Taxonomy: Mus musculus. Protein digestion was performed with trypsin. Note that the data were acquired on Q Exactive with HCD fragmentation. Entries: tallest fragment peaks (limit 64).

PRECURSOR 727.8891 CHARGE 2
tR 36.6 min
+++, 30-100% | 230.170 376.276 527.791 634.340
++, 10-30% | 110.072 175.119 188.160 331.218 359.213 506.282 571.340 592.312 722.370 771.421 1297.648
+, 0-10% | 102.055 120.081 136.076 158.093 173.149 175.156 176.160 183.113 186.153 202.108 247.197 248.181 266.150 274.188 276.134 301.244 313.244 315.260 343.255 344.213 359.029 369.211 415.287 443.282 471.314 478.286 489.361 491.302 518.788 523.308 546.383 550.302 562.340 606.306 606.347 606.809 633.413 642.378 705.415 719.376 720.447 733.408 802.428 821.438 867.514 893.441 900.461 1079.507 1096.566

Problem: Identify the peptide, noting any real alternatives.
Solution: [TMT6plex]-EFQVC[Carbamidomethyl]ADK[TMT6plex]
Match probability: 99%
Alternative assignments: -

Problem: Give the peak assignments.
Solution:
* 102.055 = imm. E
* 120.081 = imm. F
* 230.170 = tag ion
* 331.218 = a1
* 359.213 = b1
* 376.276 = y1
* 478.286 = a2
* 491.302 = y2
* 506.282 = b2
* 562.340 = y3
* 606.347 = a3
* 634.340 = b3
* 705.415 = a4
* 719.376 = p-17(2+)
* 722.370 = y4
* 733.408 = b4
* 821.438 = y5
* 893.441 = b5
* 1079.507 = b7
* 1096.566 = y7

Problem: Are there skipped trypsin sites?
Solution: Zero missed sites.